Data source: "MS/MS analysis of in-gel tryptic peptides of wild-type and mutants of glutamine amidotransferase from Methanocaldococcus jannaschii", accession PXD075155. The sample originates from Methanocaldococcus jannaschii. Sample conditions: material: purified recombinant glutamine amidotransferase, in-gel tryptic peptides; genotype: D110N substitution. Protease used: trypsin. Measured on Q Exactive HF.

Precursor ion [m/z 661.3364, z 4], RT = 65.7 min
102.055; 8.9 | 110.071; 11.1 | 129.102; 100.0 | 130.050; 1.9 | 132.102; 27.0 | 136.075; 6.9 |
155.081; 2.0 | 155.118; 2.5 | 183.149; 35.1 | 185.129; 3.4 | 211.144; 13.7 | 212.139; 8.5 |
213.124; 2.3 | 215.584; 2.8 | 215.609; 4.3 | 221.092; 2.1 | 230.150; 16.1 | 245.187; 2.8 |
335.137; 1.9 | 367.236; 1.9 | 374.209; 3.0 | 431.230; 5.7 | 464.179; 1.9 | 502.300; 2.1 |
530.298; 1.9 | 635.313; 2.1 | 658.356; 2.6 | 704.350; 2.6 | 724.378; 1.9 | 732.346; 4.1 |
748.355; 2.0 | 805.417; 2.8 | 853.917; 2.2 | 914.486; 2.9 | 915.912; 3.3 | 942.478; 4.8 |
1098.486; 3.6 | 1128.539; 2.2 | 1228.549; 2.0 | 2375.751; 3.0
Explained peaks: y1 +L at 132.102, y2 +I at 245.187, b2 +TK at 230.150, y10-H2O at 1128.539, b2-H2O at 212.139, b2-NH3 at 213.124, internal YGN at 335.137, internal PIY at 374.209, internal PIYG at 431.230, internal EYGN at 464.179, internal KPIY at 502.300, internal PIYGV at 530.298, internal PEVAHT at 635.313, internal PIYGVQ at 658.356, imm(E) at 102.055, imm(H) at 110.071, imm(Y) at 136.075
Likeliest peptide: TKPIYGVQFHPEVAHTEYGNEIL
Posterior probability: 60%
Runners-up: something unlisted (confidence 40%)
Neutral mass: 2641.316 Da